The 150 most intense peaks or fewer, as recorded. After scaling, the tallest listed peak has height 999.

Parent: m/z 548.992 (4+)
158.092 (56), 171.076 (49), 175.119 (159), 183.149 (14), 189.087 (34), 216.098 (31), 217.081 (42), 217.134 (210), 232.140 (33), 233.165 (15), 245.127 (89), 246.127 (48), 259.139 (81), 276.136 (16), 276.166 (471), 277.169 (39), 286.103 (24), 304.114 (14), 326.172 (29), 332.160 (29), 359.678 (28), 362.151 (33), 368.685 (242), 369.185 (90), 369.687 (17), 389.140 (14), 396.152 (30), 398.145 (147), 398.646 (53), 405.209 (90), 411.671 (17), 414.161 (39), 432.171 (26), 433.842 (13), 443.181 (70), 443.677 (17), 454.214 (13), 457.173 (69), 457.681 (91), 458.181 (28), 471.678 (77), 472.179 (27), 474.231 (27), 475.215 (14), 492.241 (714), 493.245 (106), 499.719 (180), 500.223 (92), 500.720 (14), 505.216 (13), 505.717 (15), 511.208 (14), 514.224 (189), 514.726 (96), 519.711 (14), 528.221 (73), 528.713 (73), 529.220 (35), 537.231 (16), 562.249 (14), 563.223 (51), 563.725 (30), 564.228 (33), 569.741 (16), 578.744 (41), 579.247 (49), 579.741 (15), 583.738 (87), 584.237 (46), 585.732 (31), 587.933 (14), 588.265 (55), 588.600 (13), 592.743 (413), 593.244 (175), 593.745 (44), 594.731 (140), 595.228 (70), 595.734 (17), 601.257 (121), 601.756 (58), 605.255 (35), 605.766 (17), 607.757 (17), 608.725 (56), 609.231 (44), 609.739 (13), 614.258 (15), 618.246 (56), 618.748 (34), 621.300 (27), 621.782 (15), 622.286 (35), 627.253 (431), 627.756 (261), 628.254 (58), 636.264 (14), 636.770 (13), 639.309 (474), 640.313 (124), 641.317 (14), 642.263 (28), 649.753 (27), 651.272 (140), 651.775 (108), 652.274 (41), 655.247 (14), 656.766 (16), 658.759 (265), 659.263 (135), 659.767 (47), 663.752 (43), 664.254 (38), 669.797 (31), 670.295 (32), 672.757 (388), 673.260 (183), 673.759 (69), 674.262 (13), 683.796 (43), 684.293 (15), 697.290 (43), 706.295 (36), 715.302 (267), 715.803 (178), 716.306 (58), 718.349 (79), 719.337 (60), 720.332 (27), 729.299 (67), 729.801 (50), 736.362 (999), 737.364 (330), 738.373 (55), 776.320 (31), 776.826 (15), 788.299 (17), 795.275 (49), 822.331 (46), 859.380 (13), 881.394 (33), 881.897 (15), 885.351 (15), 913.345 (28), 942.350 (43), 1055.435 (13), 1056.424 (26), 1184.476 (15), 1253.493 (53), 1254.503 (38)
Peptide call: GASTDPLDFIEC(+57.02)IPFSETR and a calcium ion in place of two protons (+37.947 Da), position not fixed by the fragments (very likely)
Neutral mass: 2191.939 Da
Explained peaks: y6 736.362; y4 492.241; y5 639.309; y2 276.166; y6 13C 737.364; y6²⁺ 368.685; internal PF-CO 217.134; y1 175.119; y5 13C 640.313; y4 13C 493.245; y6²⁺ 13C 369.185; y3 405.209; internal PF 245.127; y2-NH3 259.139; y6-H2O 718.349; y6-NH3 719.337; y1-NH3 158.092; y6 13C2 738.373; internal ST-H2O 171.076; b8 795.275; b9 942.350; internal TD 217.081; b5-H2O 414.161; y2 13C 277.169; y5-NH3 622.286; internal ST 189.087; y14²⁺ 881.394; b3 216.098; y12²⁺ 776.320; internal PFS 332.160; internal DPL 326.172; y6-H2O²⁺ 359.678; y5-H2O 621.300; y4-H2O 474.231; b5 432.171; internal STD-H2O 286.103; y6²⁺ 13C2 369.687; b11 1184.476; y12²⁺ 13C 776.826; y14²⁺ 13C 881.897; y5 13C2 641.317; y4-NH3 475.215; internal STD 304.114; internal PFSET 562.249; b6-H2O 511.208; b10 1055.435

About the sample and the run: The sample was obtained from Caulobacter vibrioides. Recorded for this sample: strain: NA1000 derivative; material: cells; extract: anti-FLAG co-immunoprecipitation after formaldehyde crosslinking. Protein digestion was performed with trypsin. The mass spectrometer used was Q Exactive Plus, with HCD as the fragmentation method.